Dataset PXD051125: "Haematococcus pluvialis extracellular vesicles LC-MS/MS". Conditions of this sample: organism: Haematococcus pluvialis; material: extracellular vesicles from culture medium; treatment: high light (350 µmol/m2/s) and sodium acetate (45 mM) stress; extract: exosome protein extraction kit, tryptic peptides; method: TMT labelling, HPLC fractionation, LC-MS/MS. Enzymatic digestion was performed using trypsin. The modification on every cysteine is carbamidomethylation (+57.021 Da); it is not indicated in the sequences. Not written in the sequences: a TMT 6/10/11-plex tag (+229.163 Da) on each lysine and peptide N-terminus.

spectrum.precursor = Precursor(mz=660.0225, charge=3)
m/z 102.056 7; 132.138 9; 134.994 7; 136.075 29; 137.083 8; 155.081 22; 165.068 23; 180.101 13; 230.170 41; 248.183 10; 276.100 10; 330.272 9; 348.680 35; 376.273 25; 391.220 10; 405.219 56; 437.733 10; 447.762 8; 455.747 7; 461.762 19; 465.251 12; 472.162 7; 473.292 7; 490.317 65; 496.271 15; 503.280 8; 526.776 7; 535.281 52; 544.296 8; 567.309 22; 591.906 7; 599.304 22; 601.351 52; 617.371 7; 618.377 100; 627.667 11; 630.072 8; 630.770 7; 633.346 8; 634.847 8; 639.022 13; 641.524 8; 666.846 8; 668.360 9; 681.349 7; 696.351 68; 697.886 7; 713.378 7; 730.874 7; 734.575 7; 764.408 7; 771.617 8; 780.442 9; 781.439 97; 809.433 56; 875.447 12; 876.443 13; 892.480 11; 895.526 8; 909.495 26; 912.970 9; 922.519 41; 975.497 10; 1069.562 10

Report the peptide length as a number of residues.
The peptide has 12 residues.

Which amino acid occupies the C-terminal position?
Lysine [K].

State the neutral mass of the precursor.
Applying (m/z − 1.00728) × 3 yields 1977.046 Da.

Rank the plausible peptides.
EHAELLM(ox)QYQNK (99%)

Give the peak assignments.
102.056 = imm(E) | 136.075 = imm(Y) | 230.170 = whole tag | 276.100 = internal-M(ox)Q | 348.680 = b4++ | 376.273 = y1 | 391.220 = y4++ | 405.219 = b5++ | 461.762 = b6++ | 473.292 = y2-NH3 | 490.317 = y2 | 496.271 = b2 | 535.281 = b7++ | 567.309 = b3 | 599.304 = b8++ | 601.351 = y3-NH3 | 618.377 = y3 | 633.346 = y8-NH3++ | 668.360 = a4 | 696.351 = b4 | 764.408 = y4-NH3 | 781.439 = y4 | 809.433 = b5 | 892.480 = y5-NH3 | 909.495 = y5 | 922.519 = b6 | 1069.562 = b7

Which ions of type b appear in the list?
b2, b3, b4, b5, b6, b7 and b8.